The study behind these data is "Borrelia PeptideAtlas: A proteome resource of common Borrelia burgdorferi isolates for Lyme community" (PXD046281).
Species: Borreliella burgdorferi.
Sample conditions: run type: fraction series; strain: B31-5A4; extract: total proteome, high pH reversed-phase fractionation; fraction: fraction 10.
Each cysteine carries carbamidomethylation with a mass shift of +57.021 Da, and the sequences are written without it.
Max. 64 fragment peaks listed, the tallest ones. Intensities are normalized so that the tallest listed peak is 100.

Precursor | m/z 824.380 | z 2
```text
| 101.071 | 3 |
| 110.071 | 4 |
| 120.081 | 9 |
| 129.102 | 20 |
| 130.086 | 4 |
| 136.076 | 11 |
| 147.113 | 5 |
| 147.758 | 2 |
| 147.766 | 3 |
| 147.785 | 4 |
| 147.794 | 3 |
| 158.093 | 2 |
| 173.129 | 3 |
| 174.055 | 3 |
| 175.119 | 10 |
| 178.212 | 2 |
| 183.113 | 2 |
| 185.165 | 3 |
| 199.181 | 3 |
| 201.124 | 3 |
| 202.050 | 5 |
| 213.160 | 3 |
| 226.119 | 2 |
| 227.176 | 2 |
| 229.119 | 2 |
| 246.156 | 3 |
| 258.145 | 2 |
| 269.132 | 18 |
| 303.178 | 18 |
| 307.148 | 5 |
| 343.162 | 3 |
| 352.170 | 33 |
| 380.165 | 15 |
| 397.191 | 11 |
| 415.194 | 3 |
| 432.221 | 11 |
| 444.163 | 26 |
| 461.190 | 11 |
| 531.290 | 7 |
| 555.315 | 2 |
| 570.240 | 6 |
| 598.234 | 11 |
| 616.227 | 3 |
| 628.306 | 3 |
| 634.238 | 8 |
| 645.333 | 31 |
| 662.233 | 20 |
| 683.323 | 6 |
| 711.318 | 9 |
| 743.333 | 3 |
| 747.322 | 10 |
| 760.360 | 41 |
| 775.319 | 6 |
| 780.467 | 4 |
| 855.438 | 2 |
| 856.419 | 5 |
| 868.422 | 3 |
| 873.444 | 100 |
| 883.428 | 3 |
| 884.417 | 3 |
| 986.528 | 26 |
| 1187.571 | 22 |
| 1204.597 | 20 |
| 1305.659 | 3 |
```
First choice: unassigned
Measured neutral mass: 1646.745 Da